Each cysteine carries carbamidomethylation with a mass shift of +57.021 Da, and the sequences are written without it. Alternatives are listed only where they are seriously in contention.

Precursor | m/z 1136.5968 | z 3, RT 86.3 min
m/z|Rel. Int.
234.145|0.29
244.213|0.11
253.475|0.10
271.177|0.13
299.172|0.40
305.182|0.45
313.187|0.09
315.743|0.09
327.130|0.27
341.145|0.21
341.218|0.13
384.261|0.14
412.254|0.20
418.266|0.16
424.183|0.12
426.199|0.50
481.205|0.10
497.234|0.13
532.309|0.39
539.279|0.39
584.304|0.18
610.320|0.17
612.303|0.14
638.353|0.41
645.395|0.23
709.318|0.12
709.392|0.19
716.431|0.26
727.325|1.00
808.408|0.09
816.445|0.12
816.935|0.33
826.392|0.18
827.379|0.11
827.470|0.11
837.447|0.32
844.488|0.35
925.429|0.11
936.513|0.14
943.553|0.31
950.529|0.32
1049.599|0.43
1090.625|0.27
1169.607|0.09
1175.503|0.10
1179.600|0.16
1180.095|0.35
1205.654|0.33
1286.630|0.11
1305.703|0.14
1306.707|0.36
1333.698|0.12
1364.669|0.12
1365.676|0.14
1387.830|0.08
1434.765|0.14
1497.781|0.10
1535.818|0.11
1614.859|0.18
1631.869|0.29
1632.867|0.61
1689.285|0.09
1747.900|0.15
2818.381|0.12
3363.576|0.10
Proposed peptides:
* AGVIAPNDVIVPAGDTGLDPTQTN[Deamidated]FVQALNIASK - 99%
Mods: deamidation on N24; Explained intensity: 64%; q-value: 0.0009; Protein match: 60S acidic ribosomal protein P0 (EHI_090400, B1N2Z3); Precursor neutral mass: 3406.769 Da
Identified fragments: 234.145 = y2; 305.182 = y3; 418.266 = y4; 532.309 = y5; 645.395 = y6; 716.431 = y7; 844.488 = y8; 943.553 = y9; 1090.625 = y10; 1205.654 = y11; 1306.707 = y12; 1434.765 = y13; 1535.818 = y14; 1632.867 = y15; 816.935 = y15++; 1747.900 = y16; 1180.095 = y23++; 341.218 = b4; 412.254 = b5; 837.447 = b9; 950.529 = b10; 1049.599 = b11; 827.470 = y8-NH3; 1614.859 = y15-H2O; 384.261 = a5; 299.172 = int. VQA; 313.187 = int. QAL; 327.130 = int. PND; 341.145 = int. PAGD; 426.199 = int. PNDV; 539.279 = int. PNDVI; 638.353 = int. PNDVIV

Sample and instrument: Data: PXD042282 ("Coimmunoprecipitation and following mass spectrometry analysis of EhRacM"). The origin of the sample is Entamoeba histolytica HM-1:IMSS. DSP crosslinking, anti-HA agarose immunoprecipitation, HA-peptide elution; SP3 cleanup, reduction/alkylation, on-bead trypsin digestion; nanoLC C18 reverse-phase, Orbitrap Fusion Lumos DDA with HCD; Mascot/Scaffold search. Sample conditions: strain: HM-1:IMSS; material: trophozoites; genotype: HA-EhRacM overexpression; treatment: DSP crosslinking; medium: BIS medium; extract: anti-HA co-immunoprecipitation eluate. Protein digestion was performed with trypsin. Note that the instrument was Orbitrap Fusion Lumos.